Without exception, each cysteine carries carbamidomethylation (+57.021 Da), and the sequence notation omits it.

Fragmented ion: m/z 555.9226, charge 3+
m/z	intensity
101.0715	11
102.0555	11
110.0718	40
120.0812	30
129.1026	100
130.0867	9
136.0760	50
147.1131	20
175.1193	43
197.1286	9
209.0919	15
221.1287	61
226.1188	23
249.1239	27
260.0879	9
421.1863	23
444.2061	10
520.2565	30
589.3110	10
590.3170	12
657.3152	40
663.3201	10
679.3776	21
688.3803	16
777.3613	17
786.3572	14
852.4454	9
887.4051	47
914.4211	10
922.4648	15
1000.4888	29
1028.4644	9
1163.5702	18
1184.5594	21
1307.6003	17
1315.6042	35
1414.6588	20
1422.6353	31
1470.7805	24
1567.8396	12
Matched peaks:
y1 +R: 175.1193
y3 +MD: 421.1863
y4 +V: 520.2565
y5 +H: 657.3152
y6 +E: 786.3572
y7 +T: 887.4051
y7^2: 444.2061
y8 +L: 1000.4888
y11 +GSY: 1307.6003
y12 +D: 1422.6353
b2-H2O: 226.1188
internal DGS: 260.0879
imm. E: 102.0555
imm. H: 110.0718
imm. Y: 136.0760
Peptide call: DKDGSYLTEHVMDR, very high, 99%
Mods: none
Formula: C69H108N20O26S
Matched intensity: 44%
Bond coverage: 9 of 13
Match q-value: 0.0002
Taxon: Trypanosoma brucei
Order taken from the database: D1-K2, G4-Y6, M12-D13

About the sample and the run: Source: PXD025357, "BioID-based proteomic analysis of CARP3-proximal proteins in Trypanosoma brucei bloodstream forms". Source species: Trypanosoma brucei. Experimental condition: material: cells; time: bloodstream form. Proteins were cut into peptides with trypsin. The experiment used Q Exactive as its mass spectrometer. The peak lists were processed by MaxQuant, which moves fragments of known charge to their 1+ m/z.